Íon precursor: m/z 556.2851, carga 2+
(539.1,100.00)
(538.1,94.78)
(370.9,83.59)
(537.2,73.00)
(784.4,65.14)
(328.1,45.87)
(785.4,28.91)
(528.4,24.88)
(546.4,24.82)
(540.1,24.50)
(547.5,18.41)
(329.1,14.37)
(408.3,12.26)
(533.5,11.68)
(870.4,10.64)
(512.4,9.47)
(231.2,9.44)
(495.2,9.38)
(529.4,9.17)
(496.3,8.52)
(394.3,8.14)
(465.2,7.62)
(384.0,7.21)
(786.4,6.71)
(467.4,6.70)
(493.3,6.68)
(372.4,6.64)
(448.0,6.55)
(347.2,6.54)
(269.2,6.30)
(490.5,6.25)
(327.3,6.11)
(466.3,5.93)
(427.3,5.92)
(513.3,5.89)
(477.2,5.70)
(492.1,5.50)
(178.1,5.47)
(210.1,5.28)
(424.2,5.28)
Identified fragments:
| m/z | ion |
|---|---|
| 231.2 | y2 |
| 328.1 | y3 |
| 870.4 | y8 |
| 784.4 | b7 |
| 424.2 | y4-NH3 |
| 467.4 | b4-H2O |
| 785.4 | b7 iso1 |
Candidate: IQDKEGIPPD (outside chance, 35%); another sequence or form (favoured, 65%)
Neutral mass: 1110.556 Da

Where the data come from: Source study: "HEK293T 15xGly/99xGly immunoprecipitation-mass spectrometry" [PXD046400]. Origin (species): Homo sapiens. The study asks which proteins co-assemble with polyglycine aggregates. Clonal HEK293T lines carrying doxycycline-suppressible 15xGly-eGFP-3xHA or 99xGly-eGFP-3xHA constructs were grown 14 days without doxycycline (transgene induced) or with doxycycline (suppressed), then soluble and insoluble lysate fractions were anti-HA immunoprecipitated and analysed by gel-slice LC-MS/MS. Conditions of this sample: strain: HEK293T; material: cells; extract: anti-HA immunoprecipitate. The protease here was trypsin. Instrument used: LTQ Orbitrap Elite. Fragmentation used: CID. Expect fragment mass errors of up to 0.5 m/z.